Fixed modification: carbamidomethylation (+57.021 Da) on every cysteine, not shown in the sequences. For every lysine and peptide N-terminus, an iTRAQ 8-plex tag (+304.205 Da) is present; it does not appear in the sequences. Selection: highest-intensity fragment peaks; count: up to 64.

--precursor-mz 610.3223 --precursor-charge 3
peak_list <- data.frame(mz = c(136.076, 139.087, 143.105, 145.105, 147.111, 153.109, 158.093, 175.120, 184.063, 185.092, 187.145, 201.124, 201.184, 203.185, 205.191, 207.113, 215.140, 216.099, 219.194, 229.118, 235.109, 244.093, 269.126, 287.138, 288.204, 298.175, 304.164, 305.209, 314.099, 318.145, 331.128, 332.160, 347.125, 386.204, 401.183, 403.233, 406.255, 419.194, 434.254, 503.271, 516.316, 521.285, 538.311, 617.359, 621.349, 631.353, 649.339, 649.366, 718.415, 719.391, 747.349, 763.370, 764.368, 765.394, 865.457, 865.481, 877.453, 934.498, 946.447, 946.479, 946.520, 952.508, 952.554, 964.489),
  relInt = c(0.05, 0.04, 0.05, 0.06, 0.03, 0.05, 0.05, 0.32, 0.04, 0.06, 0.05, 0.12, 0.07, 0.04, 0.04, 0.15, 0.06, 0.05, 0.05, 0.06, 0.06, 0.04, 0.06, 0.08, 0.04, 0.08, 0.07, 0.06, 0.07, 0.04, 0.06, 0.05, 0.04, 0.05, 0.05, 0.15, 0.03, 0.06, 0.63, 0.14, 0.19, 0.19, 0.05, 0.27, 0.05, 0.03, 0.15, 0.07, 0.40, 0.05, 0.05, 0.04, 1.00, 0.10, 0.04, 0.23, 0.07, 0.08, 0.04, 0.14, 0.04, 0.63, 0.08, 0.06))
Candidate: ESQDISFTTLVER
ID confidence: confident
Monoisotopic mass: 1827.9521 Da
Explained intensity: 76%
Bonds covered: 12 of 12
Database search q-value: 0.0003
Taxon: Felis catus
Measured neutral mass: 1827.945 Da
Order not fixed by the main ion series: none
Fragment matches:
158.093: y1-NH3
175.120: y1
187.145: internal-TL-CO
201.124: internal-IS
207.113: internal-SF-CO
215.140: internal-TL
216.099: internal-SQ
229.118: internal-DI
235.109: internal-SF
244.093: internal-QD
287.138: y2-NH3
304.164: y2
386.204: y3-NH3
403.233: y3
406.255: a1
434.254: b1
503.271: b2-H2O
516.316: y4
521.285: b2
617.359: y5
621.349: a3
649.339: b3
718.415: y6
747.349: b4-NH3
764.368: b4
865.481: y7
877.453: b5
934.498: y8-H2O
946.479: b6-H2O
952.508: y8
964.489: b6

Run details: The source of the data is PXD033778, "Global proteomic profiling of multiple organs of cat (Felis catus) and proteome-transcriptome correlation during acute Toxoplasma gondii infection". Organism of origin: Felis catus. The sample: time: 7 days post-infection. Proteolysis: trypsin. MS instrument: TripleTOF 5600.